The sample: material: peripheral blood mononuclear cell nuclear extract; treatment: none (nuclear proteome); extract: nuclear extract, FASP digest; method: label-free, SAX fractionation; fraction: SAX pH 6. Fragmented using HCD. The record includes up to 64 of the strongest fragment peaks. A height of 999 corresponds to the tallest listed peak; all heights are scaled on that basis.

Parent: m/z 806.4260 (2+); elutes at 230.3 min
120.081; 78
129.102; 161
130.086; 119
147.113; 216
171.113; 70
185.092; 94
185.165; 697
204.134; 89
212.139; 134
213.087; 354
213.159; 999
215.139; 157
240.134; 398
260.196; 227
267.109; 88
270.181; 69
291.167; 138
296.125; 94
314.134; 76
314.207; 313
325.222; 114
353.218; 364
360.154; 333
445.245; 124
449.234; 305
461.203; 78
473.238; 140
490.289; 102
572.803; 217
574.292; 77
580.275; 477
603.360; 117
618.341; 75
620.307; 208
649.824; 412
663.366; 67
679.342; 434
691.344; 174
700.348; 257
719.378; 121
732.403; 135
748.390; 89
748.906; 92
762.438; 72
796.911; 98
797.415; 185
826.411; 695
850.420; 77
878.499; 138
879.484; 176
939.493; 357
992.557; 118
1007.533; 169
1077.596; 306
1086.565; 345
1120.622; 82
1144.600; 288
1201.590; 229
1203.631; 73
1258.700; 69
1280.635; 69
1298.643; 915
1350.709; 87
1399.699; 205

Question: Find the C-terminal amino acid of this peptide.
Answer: Lysine, written K.

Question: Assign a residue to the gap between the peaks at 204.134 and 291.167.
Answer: Gap of 87.033 observed, consistent with residue mass 87.032 for serine (S).

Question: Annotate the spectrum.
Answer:
  147.113 y1
  204.134 y2
  291.167 y3
  449.234 y5
  580.275 y6
  679.342 y7
  826.411 y8
  939.493 y9
  1086.565 y10
  1201.590 y11
  1298.643 y12
  649.824 y12++
  1399.699 y13
  700.348 y13++
  213.159 b2
  314.207 b3
  129.102 y1-H2O
  130.086 y1-NH3
  1280.635 y12-H2O
  691.344 y13-H2O++
  185.165 a2
  797.415 prec-H2O++
  185.092 internal PD-CO
  213.087 internal PD
  215.139 internal LT
  296.125 internal TPD-H2O
  314.134 internal TPD
  360.154 internal PDF
  461.203 internal TPDF
  473.238 internal PDFL
  620.307 internal PDFLF
  719.378 internal PDFLFV
  120.081 imm(F)

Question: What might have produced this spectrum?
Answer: VLTPDFLFVMGTSGK, confident, 99%

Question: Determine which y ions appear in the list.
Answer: y1, y2, y3, y5, y6, y7, y8, y9, y10, y11, y12 and y13.

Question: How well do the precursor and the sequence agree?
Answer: The error is -0.2 ppm relative to the theoretical m/z of 806.4262.

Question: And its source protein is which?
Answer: Phosphatidylinositol 4,5-bisphosphate 3-kinase catalytic subunit gamma isoform (PIK3CG, P48736), residues 986 to 1000.